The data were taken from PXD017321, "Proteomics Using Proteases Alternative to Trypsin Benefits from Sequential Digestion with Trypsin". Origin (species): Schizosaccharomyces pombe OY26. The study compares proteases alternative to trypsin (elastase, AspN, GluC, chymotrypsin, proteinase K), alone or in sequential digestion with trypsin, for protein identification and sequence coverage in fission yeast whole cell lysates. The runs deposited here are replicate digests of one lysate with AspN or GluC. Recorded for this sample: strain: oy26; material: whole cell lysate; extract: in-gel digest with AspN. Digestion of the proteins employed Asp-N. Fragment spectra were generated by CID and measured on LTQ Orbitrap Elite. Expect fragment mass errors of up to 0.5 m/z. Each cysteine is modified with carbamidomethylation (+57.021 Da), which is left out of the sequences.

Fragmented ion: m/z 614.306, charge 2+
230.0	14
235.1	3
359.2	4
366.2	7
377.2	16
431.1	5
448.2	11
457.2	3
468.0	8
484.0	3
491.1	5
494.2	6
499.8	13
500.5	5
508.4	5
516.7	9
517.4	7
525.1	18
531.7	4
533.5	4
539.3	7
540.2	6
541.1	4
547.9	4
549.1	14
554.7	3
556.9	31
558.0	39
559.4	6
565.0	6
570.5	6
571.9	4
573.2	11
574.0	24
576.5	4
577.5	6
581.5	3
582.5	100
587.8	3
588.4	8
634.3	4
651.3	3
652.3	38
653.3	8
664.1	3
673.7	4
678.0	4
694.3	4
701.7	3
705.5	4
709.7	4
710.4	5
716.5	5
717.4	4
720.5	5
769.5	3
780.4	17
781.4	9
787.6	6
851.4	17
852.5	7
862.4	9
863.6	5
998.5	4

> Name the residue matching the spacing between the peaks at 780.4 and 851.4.
The interval measures 71.0 and matches alanine (A), residue mass 71.0.

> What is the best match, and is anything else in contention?
DNFAKGTKSM[+15.9949]L
Assignment confidence: secure

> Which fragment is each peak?
y6+ (652.3); y10++ (556.9); y7+ (780.4); y8+ (851.4); b3+ (377.2); b2+ (230.0); y9++ (499.8); b4+ (448.2); b8+ (862.4); y7+ iso1 (781.4); y6+ iso1 (653.3); y8+ iso1 (852.5); y3+ (366.2); y4+ (494.2); b4-NH3+ (431.1); y6-H2O+ (634.3); b3-H2O+ (359.2); y9+ (998.5)

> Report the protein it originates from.
Phosphoglycerate kinase (pgk1, O60101), residues 343 to 353.

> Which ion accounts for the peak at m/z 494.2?
Ion: y4+. m/z: 494.2. Corresponds to the last 4 residues (KSML), charge 1+.